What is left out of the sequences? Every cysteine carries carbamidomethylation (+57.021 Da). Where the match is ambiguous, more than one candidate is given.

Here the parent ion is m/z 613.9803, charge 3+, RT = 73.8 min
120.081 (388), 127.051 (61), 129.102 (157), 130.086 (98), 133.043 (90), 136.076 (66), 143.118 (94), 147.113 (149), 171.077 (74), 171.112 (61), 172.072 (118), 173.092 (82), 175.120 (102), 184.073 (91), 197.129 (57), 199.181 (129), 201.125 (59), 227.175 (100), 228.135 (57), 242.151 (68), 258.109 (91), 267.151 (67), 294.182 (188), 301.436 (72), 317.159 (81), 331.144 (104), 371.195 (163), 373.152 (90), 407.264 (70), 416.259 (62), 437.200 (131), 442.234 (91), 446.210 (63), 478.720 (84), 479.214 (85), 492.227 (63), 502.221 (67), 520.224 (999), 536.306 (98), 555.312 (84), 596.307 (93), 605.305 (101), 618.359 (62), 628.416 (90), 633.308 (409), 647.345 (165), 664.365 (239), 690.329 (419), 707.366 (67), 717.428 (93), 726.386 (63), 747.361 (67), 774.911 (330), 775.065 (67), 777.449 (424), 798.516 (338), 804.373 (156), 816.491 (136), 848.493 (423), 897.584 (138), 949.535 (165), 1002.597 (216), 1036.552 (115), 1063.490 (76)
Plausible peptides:
- M(+15.99)AAT(-18.01)FIGNSTAIQELFK - 0.85
Modifications: oxidation on M1 and dehydration on T4
Elemental formula: C83H130N20O25S
Calculated mass: 1838.9237 Da
Precursor error: -2.5 ppm
Cleavages seen: 13 of 16
Neutral mass: 1838.919 Da
Fragment ions:
147.113	y1
294.182	y2
407.264	y3
536.306	y4
664.365	y5
777.449	y6
848.493	y7
949.535	y8
373.152	b4
520.224	b5
633.308	b6
690.329	b7
804.373	b8
1063.490	b11
129.102	y1-H2O
130.086	y1-NH3
647.345	y5-NH3
492.227	a5
143.118	int IG-CO
171.112	int IG
172.072	int GN
173.092	int TA
242.151	int IQ
258.109	int QE
371.195	int IQE
120.081	Imm-F

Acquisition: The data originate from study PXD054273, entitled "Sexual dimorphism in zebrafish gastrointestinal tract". Species of origin: Danio rerio. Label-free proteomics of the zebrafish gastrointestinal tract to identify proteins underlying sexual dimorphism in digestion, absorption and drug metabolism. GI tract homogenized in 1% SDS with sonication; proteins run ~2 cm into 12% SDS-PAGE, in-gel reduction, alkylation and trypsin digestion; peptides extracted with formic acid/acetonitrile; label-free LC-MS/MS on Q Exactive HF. The sample: material: gastrointestinal tract. The protein sample was treated with trypsin for digestion. Fragmentation: HCD; instrument: Q Exactive HF.